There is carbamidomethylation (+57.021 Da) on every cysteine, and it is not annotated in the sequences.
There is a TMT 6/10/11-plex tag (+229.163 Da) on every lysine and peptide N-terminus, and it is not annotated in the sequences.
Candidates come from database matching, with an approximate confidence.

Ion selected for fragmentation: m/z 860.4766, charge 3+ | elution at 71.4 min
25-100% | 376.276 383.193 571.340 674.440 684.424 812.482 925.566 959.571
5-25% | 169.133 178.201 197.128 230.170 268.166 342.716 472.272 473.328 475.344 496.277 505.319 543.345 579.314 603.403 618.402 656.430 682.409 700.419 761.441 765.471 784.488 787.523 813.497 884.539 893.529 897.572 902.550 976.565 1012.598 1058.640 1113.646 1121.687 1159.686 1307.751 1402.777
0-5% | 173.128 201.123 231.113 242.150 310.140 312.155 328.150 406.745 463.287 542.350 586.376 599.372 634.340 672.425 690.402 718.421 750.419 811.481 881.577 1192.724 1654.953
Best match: ALQGTIAQTPETVM(ox)QFLEK
Estimated confidence: confident
Modified residues: oxidation on M14; Elemental formula: C109[13C]8H193N25[15N]2O35S; Calculated mass: 2578.4082 Da; Explained intensity: 22%; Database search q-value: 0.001; From protein: Mitochondrial intermediate peptidase (Mipep, A6H611); Protein positions: 303-321; Protein's organism: Mus musculus; Neutral mass: 2578.408 Da
Fragment assignments: 376.276 y1+, 230.170 intact tag, 813.497 b6+, 700.419 b5+, 884.539 b7+, 1012.598 b8+, 618.402 y3+, 1113.646 b9+, 505.319 y2+, 765.471 y4+, 976.565 y6-CH4SO+, 893.529 y5+, 1402.777 y10-CH4SO+, 682.409 b5-H2O+, 599.372 b4+, 542.350 b3+, 672.425 a5+

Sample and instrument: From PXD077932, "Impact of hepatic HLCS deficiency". This one is from Mus musculus. Sample conditions: run type: fraction series; material: liver; genotype: Hlcs floxed; time: 24 h fasted; tmt mix: eGFP-injected control and iCre-injected Hlcs liver knockout; fraction: 8. The peptides result from digestion with trypsin. The instrument in this experiment was Orbitrap Fusion Lumos; ions were fragmented by HCD.